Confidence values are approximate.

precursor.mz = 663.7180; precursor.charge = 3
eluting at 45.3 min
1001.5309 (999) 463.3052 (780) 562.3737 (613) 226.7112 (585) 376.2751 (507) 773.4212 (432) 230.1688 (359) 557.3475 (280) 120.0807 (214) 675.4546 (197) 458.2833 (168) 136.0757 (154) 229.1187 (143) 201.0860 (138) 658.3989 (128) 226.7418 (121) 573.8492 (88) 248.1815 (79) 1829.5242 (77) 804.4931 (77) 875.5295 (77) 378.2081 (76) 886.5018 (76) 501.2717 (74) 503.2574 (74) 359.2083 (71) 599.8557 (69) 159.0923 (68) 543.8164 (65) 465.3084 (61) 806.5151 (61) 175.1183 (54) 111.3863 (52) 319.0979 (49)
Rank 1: [TMT6plex]-EVVTDLDIAEIVSK[TMT6plex] [99%]
Modifications: a TMT 6/10/11-plex tag on the N-terminus and a TMT 6/10/11-plex tag on K14 | Error: -6.3 ppm | Intensity explained: 73% | Backbone bonds with an ion: 13 of 13 | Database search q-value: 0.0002 | Order not fixed by the main ion series: none
Assigned peaks:
| m/z | ion |
|---|---|
| 376.2751 | y_1 |
| 463.3052 | y_2 |
| 562.3737 | y_3 |
| 675.4546 | y_4 |
| 804.4931 | y_5 |
| 875.5295 | y_6 |
| 359.2083 | b_1 |
| 458.2833 | b_2 |
| 557.3475 | b_3 |
| 658.3989 | b_4 |
| 773.4212 | b_5 |
| 886.5018 | b_6 |
| 1001.5309 | b_7 |
| 543.8164 | y_8-NH3++ |
| 599.8557 | y_9-H2O++ |
| 201.0860 | internal-AE |
| 229.1187 | internal-DL |
| 230.1688 | cleaved tag |

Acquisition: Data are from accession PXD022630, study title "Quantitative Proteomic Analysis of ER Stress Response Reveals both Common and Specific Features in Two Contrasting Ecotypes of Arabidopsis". Sample from Arabidopsis thaliana. Recorded for this sample: material: whole seedlings. Peptides were generated by digestion with trypsin. Fragment spectra were generated by HCD and measured on Q Exactive.